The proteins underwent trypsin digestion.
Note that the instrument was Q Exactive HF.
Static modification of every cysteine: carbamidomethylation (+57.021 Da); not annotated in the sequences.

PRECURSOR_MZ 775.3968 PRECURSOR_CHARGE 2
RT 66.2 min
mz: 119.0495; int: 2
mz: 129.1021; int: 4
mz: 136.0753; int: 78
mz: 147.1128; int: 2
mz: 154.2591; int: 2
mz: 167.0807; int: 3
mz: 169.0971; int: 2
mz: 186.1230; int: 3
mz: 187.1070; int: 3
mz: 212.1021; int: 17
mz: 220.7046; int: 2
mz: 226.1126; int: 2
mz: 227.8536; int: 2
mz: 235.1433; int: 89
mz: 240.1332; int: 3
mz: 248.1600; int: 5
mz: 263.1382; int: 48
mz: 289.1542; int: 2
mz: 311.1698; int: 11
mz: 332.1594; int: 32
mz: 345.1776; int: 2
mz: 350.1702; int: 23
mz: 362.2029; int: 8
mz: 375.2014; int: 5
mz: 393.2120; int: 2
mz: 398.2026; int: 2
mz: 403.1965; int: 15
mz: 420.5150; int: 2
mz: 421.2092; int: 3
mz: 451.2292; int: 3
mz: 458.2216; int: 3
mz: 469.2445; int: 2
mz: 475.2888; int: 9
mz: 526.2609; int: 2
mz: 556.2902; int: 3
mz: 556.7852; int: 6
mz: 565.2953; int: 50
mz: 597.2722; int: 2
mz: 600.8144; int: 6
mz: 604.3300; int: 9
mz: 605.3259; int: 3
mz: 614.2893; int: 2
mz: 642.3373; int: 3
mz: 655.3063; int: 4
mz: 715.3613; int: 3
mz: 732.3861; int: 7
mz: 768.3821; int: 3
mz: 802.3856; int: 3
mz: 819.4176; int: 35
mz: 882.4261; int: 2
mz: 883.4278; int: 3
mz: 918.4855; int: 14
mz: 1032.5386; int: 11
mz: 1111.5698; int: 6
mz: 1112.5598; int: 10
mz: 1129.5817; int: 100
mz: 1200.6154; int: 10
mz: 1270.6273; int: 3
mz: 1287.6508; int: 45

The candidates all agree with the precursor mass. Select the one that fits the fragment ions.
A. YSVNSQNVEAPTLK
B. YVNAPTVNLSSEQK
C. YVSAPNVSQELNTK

C. b and y ions that find a matching peak: 4 for A, 3 for B and 17 for C.

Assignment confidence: 0.99
Assignments: 129.1021 is y1-H2O | 136.0753 is Imm-Y | 147.1128 is y1 | 169.0971 is internal AP | 187.1070 is internal VS | 212.1021 is internal PN | 235.1433 is a2 | 248.1600 is y2 | 263.1382 is b2 | 311.1698 is internal PNV | 332.1594 is b3-H2O | 345.1776 is y3-NH3 | 350.1702 is b3 | 362.2029 is y3 | 393.2120 is a4 | 398.2026 is internal PNVS | 403.1965 is b4-H2O | 421.2092 is b4 | 451.2292 is y8-NH3^2+ | 458.2216 is internal SQEL | 475.2888 is y4 | 526.2609 is internal PNVSQ | 556.2902 is y10-H2O^2+ | 556.7852 is y10-NH3^2+ | 565.2953 is y10^2+ | 600.8144 is y11^2+ | 604.3300 is y5 | 614.2893 is b6-H2O | 655.3063 is internal PNVSQE | 715.3613 is y6-NH3 | 732.3861 is y6 | 802.3856 is y7-NH3 | 819.4176 is y7 | 918.4855 is y8 | 1032.5386 is y9 | 1111.5698 is y10-H2O | 1112.5598 is y10-NH3 | 1129.5817 is y10 | 1200.6154 is y11 | 1270.6273 is y12-NH3 | 1287.6508 is y12